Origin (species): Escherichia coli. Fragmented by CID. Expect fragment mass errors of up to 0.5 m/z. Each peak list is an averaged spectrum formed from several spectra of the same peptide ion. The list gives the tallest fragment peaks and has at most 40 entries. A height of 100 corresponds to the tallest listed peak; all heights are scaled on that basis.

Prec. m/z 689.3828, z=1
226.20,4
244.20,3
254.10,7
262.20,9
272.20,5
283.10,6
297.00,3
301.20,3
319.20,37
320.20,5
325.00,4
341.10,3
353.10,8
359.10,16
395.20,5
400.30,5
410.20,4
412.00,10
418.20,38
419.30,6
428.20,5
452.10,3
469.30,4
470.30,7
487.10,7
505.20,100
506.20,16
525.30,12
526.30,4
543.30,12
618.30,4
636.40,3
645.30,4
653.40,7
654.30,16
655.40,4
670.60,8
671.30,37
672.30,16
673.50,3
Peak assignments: y2 (262.20); y3 (319.20); y4 (418.20); y5 (505.20); b6 (543.30); b4-H2O (353.10); b6-H2O (525.30); a3 (244.20); parent-H2O (671.30); y4 isotope (419.30); y5 isotope (506.20); b6-H2O isotope (526.30)
ID: AISVGDK - very strong, 99%
Theoretical neutral mass: 688.3756 Da | Intensity explained: 62% | Bonds covered: 5 of 6 | Protein: Tail-specific protease (prc, P23865) | Location: 275-281 | Organism: Escherichia coli